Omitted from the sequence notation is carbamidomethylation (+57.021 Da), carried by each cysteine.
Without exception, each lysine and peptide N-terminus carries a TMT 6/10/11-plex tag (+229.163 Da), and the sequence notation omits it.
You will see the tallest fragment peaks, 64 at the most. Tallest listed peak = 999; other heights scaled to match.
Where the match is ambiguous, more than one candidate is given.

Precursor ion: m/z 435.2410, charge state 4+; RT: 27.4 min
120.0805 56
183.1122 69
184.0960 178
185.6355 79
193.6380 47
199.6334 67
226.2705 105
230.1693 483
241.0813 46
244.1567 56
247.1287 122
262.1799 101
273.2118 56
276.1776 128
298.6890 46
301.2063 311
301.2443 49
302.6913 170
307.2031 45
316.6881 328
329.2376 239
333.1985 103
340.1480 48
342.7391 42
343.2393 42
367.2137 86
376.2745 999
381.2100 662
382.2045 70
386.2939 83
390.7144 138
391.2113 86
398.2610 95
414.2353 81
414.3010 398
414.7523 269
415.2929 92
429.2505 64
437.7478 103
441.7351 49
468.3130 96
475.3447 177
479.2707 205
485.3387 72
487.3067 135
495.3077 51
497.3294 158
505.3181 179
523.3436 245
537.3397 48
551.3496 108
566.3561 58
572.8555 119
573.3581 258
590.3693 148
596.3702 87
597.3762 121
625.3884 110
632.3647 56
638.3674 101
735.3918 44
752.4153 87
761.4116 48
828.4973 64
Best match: APPHELTEEEK
ID confidence: confident, 99%
Chemical formula: C71[13C]8H126N16[15N]2O25 | Share of listed intensity explained: 42% | Cleavages seen: 9 of 10 | Protein match: Cytoplasmic dynein 1 intermediate chain 2 (DYNC1I2, Q13409) | Species: Homo sapiens
Annotated peaks: 376.2745 is y1 | 381.2100 is b5(2+) | 230.1693 is whole tag | 316.6881 is b4(2+) | 301.2063 is b1 | 479.2707 is b7-18(2+) | 505.3181 is y2 | 487.3067 is y2-18 | 437.7478 is b6(2+) | 398.2610 is b2 | 382.2045 is y4(2+) | 632.3647 is b4 | 244.1567 is y2-18(2+) | 273.2118 is a1 | 495.3077 is b3 | 761.4116 is b5

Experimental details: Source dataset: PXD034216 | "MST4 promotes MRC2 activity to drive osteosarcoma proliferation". Sample species: Homo sapiens. Conditions of this sample: strain: SaOS-2; material: osteosarcoma cells; tmt mix: MST4 overexpression and empty vector control, three replicates each. Proteins were subjected to digestion with trypsin. Fragmentation by HCD; spectra measured on Orbitrap Fusion.